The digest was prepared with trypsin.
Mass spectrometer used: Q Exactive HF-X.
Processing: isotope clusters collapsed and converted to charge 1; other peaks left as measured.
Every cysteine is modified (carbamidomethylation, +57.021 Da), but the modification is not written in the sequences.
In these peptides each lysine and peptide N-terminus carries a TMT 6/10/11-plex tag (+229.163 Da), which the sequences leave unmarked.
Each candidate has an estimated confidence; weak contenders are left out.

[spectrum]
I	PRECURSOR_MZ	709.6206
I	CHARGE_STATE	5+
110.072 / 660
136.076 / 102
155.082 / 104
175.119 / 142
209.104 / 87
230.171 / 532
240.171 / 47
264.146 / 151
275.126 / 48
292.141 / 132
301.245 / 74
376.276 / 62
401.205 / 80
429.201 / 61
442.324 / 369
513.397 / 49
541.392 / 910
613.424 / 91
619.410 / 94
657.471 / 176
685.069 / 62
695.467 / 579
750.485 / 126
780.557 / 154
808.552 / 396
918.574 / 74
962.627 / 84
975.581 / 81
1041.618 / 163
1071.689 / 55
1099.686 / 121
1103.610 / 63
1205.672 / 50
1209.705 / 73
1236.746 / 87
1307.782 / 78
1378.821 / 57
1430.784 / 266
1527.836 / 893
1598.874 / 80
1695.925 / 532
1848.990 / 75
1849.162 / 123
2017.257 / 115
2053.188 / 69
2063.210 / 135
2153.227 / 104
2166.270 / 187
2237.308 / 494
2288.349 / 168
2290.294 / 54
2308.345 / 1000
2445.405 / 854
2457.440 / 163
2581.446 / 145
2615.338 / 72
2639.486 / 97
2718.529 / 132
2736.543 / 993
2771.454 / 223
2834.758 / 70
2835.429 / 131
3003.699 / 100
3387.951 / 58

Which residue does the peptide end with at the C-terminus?
Arginine [R].

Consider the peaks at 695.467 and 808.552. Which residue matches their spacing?
Gap of 113.085 observed, consistent with residue mass 113.084 for leucine or isoleucine (L/I).

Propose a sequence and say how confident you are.
VLVPGIPGHHAAIKPAPPQTEQVESKR
Reliability: very high

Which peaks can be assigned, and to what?
H immonium (110.072) | int PG (155.082) | y1 (175.119) | int HA (209.104) | intact tag (230.171) | int HH (275.126) | int PGH (292.141) | a1 (301.245) | int PGHH (429.201) | b2 (442.324) | a3 (513.397) | b3 (541.392) | int AAIK (613.424) | y3 (619.410) | y14^3 (685.069) | b5 (695.467) | a6 (780.557) | b6 (808.552) | b8 (962.627) | y6 (975.581) | a9 (1071.689) | b9 (1099.686) | y8 (1205.672) | b10 (1236.746) | b11 (1307.782) | b12 (1378.821) | y10 (1430.784) | y11 (1527.836) | y12 (1598.874) | y13 (1695.925) | b14 (1849.162) | b16 (2017.257) | y14 (2053.188) | y15 (2166.270) | y16 (2237.308) | y17 (2308.345) | y18 (2445.405) | y20 (2639.486) | y21-H2O (2718.529) | y21 (2736.543) | y24 (3003.699)

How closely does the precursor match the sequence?
The error is +0.2 ppm, given a calculated m/z of 709.6204.

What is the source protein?
WD repeat-containing protein 43 (WDR43, Q15061), residues 403 to 429.